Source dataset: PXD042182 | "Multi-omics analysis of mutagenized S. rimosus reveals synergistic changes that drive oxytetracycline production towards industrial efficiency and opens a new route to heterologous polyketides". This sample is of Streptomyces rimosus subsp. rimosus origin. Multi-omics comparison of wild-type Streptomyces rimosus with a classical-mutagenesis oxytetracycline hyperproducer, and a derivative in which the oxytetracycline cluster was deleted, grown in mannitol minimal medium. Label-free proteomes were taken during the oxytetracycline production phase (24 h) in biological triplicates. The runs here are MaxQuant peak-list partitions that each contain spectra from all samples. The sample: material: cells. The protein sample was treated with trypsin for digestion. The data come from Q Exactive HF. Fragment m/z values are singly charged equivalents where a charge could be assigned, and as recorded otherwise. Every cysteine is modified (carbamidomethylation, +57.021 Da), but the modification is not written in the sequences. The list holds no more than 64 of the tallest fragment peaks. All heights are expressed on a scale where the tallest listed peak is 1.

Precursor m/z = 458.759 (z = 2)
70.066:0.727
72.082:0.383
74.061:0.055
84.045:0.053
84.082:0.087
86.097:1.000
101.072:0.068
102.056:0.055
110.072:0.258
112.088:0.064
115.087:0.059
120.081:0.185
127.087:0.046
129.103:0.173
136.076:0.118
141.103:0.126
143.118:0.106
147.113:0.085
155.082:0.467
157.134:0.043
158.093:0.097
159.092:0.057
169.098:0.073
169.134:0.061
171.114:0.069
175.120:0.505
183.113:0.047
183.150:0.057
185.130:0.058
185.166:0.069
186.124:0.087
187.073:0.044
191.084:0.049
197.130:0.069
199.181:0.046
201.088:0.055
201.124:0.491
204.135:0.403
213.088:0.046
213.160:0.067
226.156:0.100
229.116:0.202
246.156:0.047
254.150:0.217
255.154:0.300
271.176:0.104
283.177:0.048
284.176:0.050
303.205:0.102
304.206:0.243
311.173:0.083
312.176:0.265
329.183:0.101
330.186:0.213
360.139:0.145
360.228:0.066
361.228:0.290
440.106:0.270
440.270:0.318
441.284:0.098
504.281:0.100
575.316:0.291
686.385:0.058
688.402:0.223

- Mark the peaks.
  y1 +R = 175.120 | y4 +ELS = 504.281 | y5 +A = 575.316 | y6 +L = 688.402 | b2 +DL = 229.116 | y1-NH3 = 158.093 | a2 = 201.124 | immonium E-H2O = 84.045 | immonium L/I = 86.097 | immonium E = 102.056 | immonium R-NH3 = 112.088

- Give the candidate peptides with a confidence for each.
  DLLAELSR (confidence 0.95)

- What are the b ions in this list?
  b2.